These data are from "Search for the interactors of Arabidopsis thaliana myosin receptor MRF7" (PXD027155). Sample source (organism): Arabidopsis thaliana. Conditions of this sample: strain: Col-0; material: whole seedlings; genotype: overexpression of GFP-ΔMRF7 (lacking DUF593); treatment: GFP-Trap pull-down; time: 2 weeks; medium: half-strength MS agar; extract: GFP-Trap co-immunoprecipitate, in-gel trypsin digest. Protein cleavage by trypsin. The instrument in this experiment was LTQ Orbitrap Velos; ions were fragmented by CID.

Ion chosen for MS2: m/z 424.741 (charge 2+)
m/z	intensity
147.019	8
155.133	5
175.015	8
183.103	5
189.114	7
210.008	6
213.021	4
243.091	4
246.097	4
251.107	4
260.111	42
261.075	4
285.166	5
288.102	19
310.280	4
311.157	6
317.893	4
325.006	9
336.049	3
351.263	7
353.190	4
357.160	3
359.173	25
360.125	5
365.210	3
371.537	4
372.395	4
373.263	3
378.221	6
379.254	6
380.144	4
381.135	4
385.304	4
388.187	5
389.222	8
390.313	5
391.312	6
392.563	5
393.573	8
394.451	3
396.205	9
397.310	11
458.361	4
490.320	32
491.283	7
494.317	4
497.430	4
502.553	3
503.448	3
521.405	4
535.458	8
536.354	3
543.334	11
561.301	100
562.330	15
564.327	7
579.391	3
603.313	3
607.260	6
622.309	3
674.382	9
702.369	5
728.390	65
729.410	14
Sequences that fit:
* NMIVLMK (weak, 45%)
* MQVVPFK (very weak, 5%)
* AC[Propionamide]IMLVK (very weak, 5%)
* AC[Propionamide]IMIVK (very weak, 5%)
Neutral mass: 847.467 Da
Peak annotations for the first candidate:
246.097: b2
359.173: b3
490.320: y4
674.382: a6
702.369: b6